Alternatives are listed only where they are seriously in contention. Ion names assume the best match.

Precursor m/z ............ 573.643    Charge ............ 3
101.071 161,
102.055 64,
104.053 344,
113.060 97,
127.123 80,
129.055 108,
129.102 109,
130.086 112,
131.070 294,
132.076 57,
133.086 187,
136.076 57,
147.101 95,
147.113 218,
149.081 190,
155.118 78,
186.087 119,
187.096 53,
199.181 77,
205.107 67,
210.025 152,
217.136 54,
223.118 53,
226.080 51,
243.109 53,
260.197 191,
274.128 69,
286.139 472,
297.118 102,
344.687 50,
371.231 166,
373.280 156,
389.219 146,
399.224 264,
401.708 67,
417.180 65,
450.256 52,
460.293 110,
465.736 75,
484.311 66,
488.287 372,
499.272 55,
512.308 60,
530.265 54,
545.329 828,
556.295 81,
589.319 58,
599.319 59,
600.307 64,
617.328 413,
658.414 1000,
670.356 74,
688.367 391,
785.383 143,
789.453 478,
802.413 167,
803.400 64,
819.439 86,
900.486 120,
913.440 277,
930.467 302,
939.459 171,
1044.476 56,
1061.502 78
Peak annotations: 101.071 = imm Q | 102.055 = imm E | 104.053 = imm M | 127.123 = a_1+ | 129.102 = y_1-H2O+ | 130.086 = y_1-NH3+ | 136.076 = imm Y | 147.113 = y_1+ | 155.118 = b_1+ | 186.087 = int AN | 243.109 = int NQ | 260.197 = y_2+ | 286.139 = int LGD | 344.687 = b_6++ | 373.280 = y_3+ | 389.219 = b_3+ | 399.224 = int LGDL | 401.708 = b_7++ | 417.180 = int MLGD | 450.256 = y_8-H2O++ | 460.293 = a_4+ | 465.736 = b_8++ | 488.287 = b_4+ | 545.329 = y_5+ | 599.319 = b_5-H2O+ | 600.307 = b_5-NH3+ | 617.328 = b_5+ | 658.414 = y_6+ | 670.356 = b_6-H2O+ | 688.367 = b_6+ | 785.383 = b_7-NH3+ | 789.453 = y_7+ | 802.413 = b_7+ | 900.486 = y_8-NH3+ | 913.440 = b_8-NH3+ | 930.467 = b_8+ | 1044.476 = b_9-NH3+ | 1061.502 = b_9+
Putative peptide: [Delta:H(2)C(2)]-KAYVEANQMLGDLIK
Estimated probability: 90%
Mods: an acetaldehyde adduct on the N-terminus; Intensity explained: 75%; Backbone bonds with an ion: 12 of 14; Observed mass: 1717.907 Da

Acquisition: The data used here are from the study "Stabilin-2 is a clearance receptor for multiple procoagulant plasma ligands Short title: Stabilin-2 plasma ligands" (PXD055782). Material from Homo sapiens was analysed. The sample: material: cultured cells incubated with human plasma; treatment: human plasma and biotin (TurboID proximity labeling); extract: streptavidin pull-down of biotinylated proteins. Protease: trypsin. Instrument = Q Exactive; fragmentation = HCD.